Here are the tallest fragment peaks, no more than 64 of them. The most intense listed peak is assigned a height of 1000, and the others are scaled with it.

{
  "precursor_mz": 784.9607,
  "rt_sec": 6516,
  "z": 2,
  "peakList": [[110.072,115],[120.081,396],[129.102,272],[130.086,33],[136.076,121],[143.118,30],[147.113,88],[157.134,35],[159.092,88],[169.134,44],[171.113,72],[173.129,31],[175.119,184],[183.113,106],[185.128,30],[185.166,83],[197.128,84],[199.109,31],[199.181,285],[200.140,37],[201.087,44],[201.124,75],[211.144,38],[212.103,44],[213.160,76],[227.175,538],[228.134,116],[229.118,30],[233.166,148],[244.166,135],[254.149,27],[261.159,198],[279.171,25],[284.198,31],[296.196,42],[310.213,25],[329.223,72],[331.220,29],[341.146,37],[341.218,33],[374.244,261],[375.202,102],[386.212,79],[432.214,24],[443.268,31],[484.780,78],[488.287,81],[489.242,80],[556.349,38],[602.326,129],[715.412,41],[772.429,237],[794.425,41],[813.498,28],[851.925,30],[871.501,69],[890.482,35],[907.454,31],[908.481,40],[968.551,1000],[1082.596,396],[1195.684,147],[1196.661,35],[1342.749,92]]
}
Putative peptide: ILFLNPVGILGGAER (moderate, 80%); else LLFLNPVGILGGAER (very weak, 20%)
I/L variants: identical fragment masses.
Observed mass: 1567.907 Da
Peak labels, assuming the first: 120.081 is imm F, 143.118 is internal GI-CO, 169.134 is internal PV-CO, 171.113 is internal GI, 175.119 is y(1)+, 197.128 is internal PV, 199.181 is a(2)+, 200.140 is internal LN-CO, 201.087 is internal AE, 212.103 is internal NP, 227.175 is b(2)+, 228.134 is internal LN, 233.166 is internal LF-CO, 254.149 is internal PVG, 261.159 is internal LF, 284.198 is internal GIL, 341.218 is internal GILG, 374.244 is b(3)+, 375.202 is y(3)+, 484.780 is y(10)++, 488.287 is internal LFLN, 489.242 is y(5)+, 602.326 is y(6)+, 715.412 is y(7)+, 772.429 is y(8)+, 871.501 is y(9)+, 968.551 is y(10)+, 1082.596 is y(11)+, 1195.684 is y(12)+, 1342.749 is y(13)+

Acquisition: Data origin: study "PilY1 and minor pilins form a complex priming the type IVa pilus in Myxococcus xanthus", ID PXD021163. The sample was obtained from Myxococcus xanthus DK 1622. Sample details: strain: DK1622 derivative. Enzymatic digestion was performed using trypsin. Instrument used: Q Exactive.